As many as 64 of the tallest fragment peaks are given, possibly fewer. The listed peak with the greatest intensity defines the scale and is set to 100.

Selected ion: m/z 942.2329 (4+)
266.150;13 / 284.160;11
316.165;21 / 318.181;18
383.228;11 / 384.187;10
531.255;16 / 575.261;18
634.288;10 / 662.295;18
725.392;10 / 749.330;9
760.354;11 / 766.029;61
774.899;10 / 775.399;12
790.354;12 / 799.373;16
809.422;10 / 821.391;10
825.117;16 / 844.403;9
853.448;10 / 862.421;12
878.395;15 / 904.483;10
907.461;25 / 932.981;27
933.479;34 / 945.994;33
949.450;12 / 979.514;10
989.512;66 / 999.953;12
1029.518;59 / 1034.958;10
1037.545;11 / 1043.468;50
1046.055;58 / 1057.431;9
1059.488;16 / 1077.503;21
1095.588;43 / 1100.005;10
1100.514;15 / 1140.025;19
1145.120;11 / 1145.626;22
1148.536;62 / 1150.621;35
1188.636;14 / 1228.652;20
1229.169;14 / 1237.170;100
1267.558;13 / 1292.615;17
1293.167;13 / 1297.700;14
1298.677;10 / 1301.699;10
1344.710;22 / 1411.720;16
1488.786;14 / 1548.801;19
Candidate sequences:
  SQPAFMQSSLSQPSVVLSGTAIHNFPTVQHQELAK via the M+1 peak (confidence 90%)
Matched intensity: 54%
Backbone bonds with an ion: 19 of 34
Organism: Homo sapiens
Observed mass: 3764.902 Da (M+1 peak)
Stretches of unproven order: S1-A4, S8-L10, S11-Q12, G19-I22, P26-T27, H30-K35
Fragment matches:
266.150;13 <internal PSV-H2O> / 284.160;11 <internal PSV>
316.165;21 <internal PAF> / 318.181;18 <y8(3+)>
383.228;11 <internal PSVV> / 384.187;10 <b4>
531.255;16 <b5> / 575.261;18 <internal PAFMQ>
634.288;10 <?> / 662.295;18 <b6>
725.392;10 <y6> / 749.330;9 <?>
760.354;11 <?> / 766.029;61 <?>
774.899;10 <y13(2+)> / 775.399;12 <y13(2+) isotope>
790.354;12 <b7> / 799.373;16 <?>
809.422;10 <?> / 821.391;10 <?>
825.117;16 <y23(3+)> / 844.403;9 <?>
853.448;10 <y7> / 862.421;12 <?>
878.395;15 <?> / 904.483;10 <?>
907.461;25 <?> / 932.981;27 <?>
933.479;34 <?> / 945.994;33 <y17(2+)>
949.450;12 <?> / 979.514;10 <?>
989.512;66 <y18(2+)> / 999.953;12 <?>
1029.518;59 <?> / 1034.958;10 <?>
1037.545;11 <y19-NH3(2+)> / 1043.468;50 <?>
1046.055;58 <y19(2+)> / 1057.431;9 <?>
1059.488;16 <b10-H2O> / 1077.503;21 <b10>
1095.588;43 <y20(2+)> / 1100.005;10 <?>
1100.514;15 <?> / 1140.025;19 <?>
1145.120;11 <y21(2+)> / 1145.626;22 <y21(2+) isotope>
1148.536;62 <?> / 1150.621;35 <y10>
1188.636;14 <y22(2+)> / 1228.652;20 <y23-NH3(2+)>
1229.169;14 <?> / 1237.170;100 <y23(2+)>
1267.558;13 <?> / 1292.615;17 <?>
1293.167;13 <?> / 1297.700;14 <y11>
1298.677;10 <?> / 1301.699;10 <?>
1344.710;22 <y25(2+)> / 1411.720;16 <y12>
1488.786;14 <?> / 1548.801;19 <y13>

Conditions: Sample organism: Homo sapiens. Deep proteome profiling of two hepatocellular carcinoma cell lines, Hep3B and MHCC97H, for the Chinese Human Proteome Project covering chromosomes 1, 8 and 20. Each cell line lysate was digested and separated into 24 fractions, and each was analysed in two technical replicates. Conditions of this sample: run type: fraction series; strain: Hep3B; material: cells; health: hepatocellular carcinoma; method: Q Exactive, data-dependent LC-MS/MS; fraction: fraction 16. Method used for fragmentation: HCD.